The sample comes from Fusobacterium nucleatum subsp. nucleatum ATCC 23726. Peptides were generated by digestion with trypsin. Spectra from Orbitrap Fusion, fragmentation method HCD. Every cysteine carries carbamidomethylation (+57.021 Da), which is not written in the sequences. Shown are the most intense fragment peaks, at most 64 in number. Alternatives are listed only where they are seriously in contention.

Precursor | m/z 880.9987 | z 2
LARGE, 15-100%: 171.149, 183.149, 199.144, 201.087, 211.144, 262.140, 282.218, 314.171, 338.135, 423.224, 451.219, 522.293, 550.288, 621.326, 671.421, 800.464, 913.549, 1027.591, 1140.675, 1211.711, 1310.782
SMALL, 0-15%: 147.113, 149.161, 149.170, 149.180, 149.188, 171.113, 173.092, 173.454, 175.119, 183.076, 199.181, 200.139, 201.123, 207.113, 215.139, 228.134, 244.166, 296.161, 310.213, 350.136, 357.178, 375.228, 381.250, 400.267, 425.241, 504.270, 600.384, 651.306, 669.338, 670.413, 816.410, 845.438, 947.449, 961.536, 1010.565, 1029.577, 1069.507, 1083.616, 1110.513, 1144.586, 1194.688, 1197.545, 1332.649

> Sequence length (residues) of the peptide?
Number of residues: 16.

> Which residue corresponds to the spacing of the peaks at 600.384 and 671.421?
Peak-to-peak difference 71.037; matches alanine (A), residue mass 71.037.

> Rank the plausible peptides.
(-17.03)-QEPLVAINIEASIRPK
Match confidence: almost certain, 99%

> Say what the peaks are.
* 147.113 = y1
* 244.166 = y2
* 400.267 = y3
* 600.384 = y5
* 671.421 = y6
* 800.464 = y7
* 913.549 = y8
* 1027.591 = y9
* 1140.675 = y10
* 1211.711 = y11
* 1310.782 = y12
* 338.135 = b3
* 451.219 = b4
* 550.288 = b5
* 621.326 = b6
* 961.536 = b9
* 1010.565 = y9-NH3
* 1194.688 = y11-NH3
* 1144.586 = b11-NH3
* 423.224 = a4
* 522.293 = a5
* 171.113 = int VA
* 173.092 = int EA-CO
* 183.076 = int EA-H2O
* 183.149 = int PL-CO
* 200.139 = int IN-CO
* 201.087 = int EA
* 201.123 = int SI
* 211.144 = int PL
* 228.134 = int IN
* 296.161 = int IEA-H2O
* 310.213 = int PLV
* 314.171 = int IEA
* 357.178 = int NIE
* 381.250 = int PLVA

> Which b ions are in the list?
b3, b4, b5, b6 and b9.

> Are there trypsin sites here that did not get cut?
No missed sites.

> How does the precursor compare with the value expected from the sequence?
A theoretical m/z of 880.9989 puts the error at -0.2 ppm.